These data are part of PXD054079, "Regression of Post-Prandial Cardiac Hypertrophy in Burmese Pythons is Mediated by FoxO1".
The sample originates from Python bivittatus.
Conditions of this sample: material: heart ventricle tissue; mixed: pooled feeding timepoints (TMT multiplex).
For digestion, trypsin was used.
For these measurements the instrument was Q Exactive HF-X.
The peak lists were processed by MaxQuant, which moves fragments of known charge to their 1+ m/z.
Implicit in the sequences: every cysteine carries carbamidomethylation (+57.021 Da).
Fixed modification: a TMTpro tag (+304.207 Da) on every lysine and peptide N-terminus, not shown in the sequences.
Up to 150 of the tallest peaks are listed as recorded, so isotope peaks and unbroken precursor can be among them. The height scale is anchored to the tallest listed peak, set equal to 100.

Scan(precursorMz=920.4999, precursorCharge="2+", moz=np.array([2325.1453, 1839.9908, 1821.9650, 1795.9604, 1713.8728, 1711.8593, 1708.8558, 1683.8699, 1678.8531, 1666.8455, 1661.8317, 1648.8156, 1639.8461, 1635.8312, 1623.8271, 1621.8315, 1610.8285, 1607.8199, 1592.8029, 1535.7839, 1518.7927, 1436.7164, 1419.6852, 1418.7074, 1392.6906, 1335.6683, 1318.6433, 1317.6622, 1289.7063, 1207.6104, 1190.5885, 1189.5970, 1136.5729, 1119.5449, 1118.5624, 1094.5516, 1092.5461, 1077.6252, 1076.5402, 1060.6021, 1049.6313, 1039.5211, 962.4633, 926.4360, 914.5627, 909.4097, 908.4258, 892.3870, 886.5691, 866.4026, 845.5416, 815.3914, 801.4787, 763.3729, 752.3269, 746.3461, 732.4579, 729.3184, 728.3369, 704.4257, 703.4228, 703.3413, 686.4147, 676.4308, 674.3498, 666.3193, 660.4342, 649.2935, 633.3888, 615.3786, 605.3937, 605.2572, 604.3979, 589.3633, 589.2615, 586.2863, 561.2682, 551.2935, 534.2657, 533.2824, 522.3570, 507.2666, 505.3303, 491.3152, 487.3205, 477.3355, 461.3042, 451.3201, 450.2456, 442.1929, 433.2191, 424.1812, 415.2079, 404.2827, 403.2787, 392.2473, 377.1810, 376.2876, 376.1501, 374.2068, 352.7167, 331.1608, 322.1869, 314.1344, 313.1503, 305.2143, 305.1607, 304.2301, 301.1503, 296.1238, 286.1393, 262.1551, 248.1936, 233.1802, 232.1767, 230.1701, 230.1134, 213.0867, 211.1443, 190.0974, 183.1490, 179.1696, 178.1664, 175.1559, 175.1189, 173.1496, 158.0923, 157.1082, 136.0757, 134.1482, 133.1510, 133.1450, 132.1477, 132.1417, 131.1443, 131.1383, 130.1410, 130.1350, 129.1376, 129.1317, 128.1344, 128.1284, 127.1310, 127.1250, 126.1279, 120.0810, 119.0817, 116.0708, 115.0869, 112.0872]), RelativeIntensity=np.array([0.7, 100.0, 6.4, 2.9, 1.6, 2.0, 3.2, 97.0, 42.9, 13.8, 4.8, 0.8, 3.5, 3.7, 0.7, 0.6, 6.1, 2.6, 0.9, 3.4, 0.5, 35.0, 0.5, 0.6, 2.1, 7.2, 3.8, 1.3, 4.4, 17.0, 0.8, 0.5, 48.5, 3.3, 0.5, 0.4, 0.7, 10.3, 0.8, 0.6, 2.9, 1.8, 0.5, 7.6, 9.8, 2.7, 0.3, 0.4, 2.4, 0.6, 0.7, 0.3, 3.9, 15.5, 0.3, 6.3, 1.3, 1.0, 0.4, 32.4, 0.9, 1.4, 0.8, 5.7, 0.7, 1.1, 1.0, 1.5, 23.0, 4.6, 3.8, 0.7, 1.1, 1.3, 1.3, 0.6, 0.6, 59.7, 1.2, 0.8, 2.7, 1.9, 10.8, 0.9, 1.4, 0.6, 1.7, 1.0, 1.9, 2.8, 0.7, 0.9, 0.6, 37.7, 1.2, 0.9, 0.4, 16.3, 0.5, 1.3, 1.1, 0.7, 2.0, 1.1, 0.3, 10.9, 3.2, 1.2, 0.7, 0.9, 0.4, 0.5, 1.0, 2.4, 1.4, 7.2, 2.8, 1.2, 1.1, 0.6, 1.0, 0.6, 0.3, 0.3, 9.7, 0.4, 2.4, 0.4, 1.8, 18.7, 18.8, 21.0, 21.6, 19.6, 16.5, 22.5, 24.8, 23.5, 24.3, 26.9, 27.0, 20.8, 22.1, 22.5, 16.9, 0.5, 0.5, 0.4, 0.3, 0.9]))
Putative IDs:
1) VTQAPIYPDTQFR (99%)
PTMs: only the fixed ones; Formula: C78[13C]7H131N19[15N]2O24; Precursor error: +0.1 ppm; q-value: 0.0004; Species: Python bivittatus; Neutral mass: 1838.985 Da; Order taken from the database: none
Assigned peaks:
112.0872 → immonium R-NH3
120.0810 → immonium F
126.1279 → reporter ion
127.1250 → reporter ion
127.1310 → reporter ion
128.1284 → reporter ion
128.1344 → reporter ion
129.1317 → reporter ion
129.1376 → reporter ion
130.1350 → reporter ion
130.1410 → reporter ion
131.1383 → reporter ion
131.1443 → reporter ion
132.1417 → reporter ion
132.1477 → reporter ion
133.1450 → reporter ion
133.1510 → reporter ion
134.1482 → reporter ion
136.0757 → immonium Y
157.1082 → y1-H2O
158.0923 → y1-NH3
175.1189 → y1
183.1490 → int(PI-CO)
211.1443 → int(PI)
213.0867 → int(PD)
230.1134 → int(TQ)
296.1238 → int(PDT-H2O)
301.1503 → int(TQA)
305.1607 → y2-NH3
305.2143 → whole tag
314.1344 → int(PDT)
322.1869 → y2
374.2068 → int(PIY)
376.1501 → int(YPD)
376.2876 → a1
377.1810 → int(TQF)
404.2827 → b1
433.2191 → y3-NH3
442.1929 → int(PDTQ)
450.2456 → y3
477.3355 → a2
487.3205 → b2-H2O
505.3303 → b2
533.2824 → y4-H2O
534.2657 → y4-NH3
551.2935 → y4
586.2863 → int(PIYPD)
589.2615 → int(PDTQF)
605.3937 → a3
615.3786 → b3-H2O
633.3888 → b3
649.2935 → y5-NH3
666.3193 → y5
676.4308 → a4
686.4147 → b4-H2O
704.4257 → b4
746.3461 → y6-NH3
763.3729 → y6
801.4787 → b5
886.5691 → a6
908.4258 → y7-H2O
909.4097 → y7-NH3
914.5627 → b6
926.4360 → y7
1039.5211 → y8
1049.6313 → a7
1060.6021 → b7-NH3
1077.6252 → b7
1118.5624 → y9-H2O
1119.5449 → y9-NH3
1136.5729 → y9
1189.5970 → y10-H2O
1190.5885 → y10-NH3
1207.6104 → y10
1289.7063 → b9
1317.6622 → y11-H2O
1318.6433 → y11-NH3
1335.6683 → y11
1418.7074 → y12-H2O
1419.6852 → y12-NH3
1436.7164 → y12
1839.9908 → precursor